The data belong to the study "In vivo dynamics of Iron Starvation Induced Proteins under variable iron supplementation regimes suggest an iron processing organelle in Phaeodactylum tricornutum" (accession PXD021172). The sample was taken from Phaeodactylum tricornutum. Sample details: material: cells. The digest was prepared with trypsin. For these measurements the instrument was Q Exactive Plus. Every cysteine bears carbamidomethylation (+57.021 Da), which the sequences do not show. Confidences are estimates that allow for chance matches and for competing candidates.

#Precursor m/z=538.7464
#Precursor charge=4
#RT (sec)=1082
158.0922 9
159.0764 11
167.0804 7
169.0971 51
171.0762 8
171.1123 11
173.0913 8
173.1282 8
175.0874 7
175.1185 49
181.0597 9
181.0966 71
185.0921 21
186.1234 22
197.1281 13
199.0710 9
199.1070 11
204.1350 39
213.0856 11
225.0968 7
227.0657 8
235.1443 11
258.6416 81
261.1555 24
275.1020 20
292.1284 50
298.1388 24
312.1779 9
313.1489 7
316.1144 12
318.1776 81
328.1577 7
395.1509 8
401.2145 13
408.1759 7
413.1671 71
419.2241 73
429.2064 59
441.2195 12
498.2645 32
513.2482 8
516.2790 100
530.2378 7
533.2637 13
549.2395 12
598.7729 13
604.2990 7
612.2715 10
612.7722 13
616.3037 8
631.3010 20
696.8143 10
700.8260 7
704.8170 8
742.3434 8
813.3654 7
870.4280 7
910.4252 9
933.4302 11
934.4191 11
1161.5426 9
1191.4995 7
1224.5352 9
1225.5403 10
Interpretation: YQEEM[Oxidation]KHYVPAEDPTGGGK
Chance of being right: 99%
Not ruled out: none
Chemical formula: C93H138N24O33S; Mass error: -0.6 ppm; Explained intensity: 72%; Backbone bonds with an ion: 9 of 18; From protein: HMG box domain-containing protein (PTTT1_LOCUS4182, A0A8J9TDQ7); Protein positions: 30-48; Protein's organism: Phaeodactylum tricornutum
Marked peaks: 159.0764 internal-TG; 169.0971 internal-PA; 171.1123 internal-PT-CO; 181.0966 internal-PT-H2O; 185.0921 internal-DP-CO; 186.1234 y2-H2O; 197.1281 internal-VP; 199.1070 internal-PT; 204.1350 y2; 213.0856 internal-DP; 258.6416 y6²⁺; 261.1555 y3; 275.1020 b2-NH3; 292.1284 b2; 298.1388 internal-PAE; 313.1489 internal-PTGG; 316.1144 internal-AED; 318.1776 y4; 401.2145 y5-H2O; 413.1671 internal-PAED; 419.2241 y5; 498.2645 y6-H2O; 516.2790 y6; 612.2715 b15³⁺; 612.7722 b9²⁺; 631.3010 y7; 696.8143 b11²⁺; 742.3434 y8-H2O; 813.3654 y9-H2O; 910.4252 y10-H2O; 1224.5352 b9; 1225.5403 b9 M+1